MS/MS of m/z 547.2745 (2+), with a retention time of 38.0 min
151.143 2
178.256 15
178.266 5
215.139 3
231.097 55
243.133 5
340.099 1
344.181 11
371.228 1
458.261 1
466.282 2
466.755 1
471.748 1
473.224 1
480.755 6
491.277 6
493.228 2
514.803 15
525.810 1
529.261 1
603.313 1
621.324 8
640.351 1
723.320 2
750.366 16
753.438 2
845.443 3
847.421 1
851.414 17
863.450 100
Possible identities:
1. LEKSYELPD	near certain
PTMs: none | Formula: C49H76N10O18 | Theoretical neutral mass: 1092.5339 Da | Error: +0.5 ppm | Cleavages seen: 7 of 8 | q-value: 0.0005 | Neutral mass: 1092.534 Da | Order not shown by the fragments: L1-E2
Annotation:
  215.139 a2
  231.097 y2
  243.133 b2
  344.181 y3
  371.228 b3
  458.261 b4
  471.748 b8-H2O++
  473.224 y4
  480.755 b8++
  493.228 internal-SYEL
  603.313 b5-H2O
  621.324 b5
  723.320 y6
  750.366 b6
  845.443 b7-H2O
  851.414 y7
  863.450 b7

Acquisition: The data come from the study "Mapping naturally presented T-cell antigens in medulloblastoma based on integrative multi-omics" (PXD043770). The sample under study is from Homo sapiens. Digestion enzyme: none used. For these measurements the instrument was Orbitrap Fusion Lumos and fragmentation was done by CID.